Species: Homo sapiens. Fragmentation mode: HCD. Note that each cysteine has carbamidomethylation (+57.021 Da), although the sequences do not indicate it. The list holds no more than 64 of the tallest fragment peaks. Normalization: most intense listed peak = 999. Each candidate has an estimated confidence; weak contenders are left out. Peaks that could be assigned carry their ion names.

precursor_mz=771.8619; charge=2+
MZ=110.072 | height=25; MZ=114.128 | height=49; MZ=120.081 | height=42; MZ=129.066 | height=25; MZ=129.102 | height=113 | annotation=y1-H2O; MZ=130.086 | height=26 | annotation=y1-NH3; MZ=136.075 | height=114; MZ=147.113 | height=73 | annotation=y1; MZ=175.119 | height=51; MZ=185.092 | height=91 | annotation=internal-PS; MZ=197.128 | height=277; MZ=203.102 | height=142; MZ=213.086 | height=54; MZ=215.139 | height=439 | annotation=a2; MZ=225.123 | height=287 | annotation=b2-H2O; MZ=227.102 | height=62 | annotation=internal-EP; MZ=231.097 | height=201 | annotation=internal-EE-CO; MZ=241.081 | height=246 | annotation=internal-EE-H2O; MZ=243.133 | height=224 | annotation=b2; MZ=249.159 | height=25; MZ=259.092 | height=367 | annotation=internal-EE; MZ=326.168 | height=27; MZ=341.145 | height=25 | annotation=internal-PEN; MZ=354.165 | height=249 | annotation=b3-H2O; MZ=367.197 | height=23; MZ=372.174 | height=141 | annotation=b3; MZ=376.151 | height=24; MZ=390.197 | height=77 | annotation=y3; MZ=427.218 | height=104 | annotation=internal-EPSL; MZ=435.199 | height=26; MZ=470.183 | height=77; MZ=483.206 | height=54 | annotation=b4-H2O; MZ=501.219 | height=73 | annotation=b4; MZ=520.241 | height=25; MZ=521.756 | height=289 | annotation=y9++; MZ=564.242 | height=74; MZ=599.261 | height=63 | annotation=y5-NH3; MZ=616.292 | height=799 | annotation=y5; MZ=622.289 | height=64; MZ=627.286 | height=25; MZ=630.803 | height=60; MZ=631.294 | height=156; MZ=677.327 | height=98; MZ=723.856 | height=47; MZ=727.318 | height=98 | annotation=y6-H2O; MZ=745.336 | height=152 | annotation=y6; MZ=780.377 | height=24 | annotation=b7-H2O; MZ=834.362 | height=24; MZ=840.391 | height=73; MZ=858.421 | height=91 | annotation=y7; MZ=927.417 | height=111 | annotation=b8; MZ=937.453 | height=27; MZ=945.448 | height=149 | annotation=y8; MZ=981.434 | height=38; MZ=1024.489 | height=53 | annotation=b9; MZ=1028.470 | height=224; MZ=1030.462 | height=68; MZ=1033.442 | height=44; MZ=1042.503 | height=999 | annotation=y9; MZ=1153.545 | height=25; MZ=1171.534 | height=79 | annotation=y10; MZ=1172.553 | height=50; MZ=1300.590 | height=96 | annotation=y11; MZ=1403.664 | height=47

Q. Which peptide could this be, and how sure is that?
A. EIEEPSLEPENEK (prob. 0.99)

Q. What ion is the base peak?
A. The peak at m/z 1042.503 comes from y9, that is, the last 9 residues (PSLEPENEK), charge 1+.

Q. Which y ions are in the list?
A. y1, y3, y5, y6, y7, y8, y9, y10 and y11.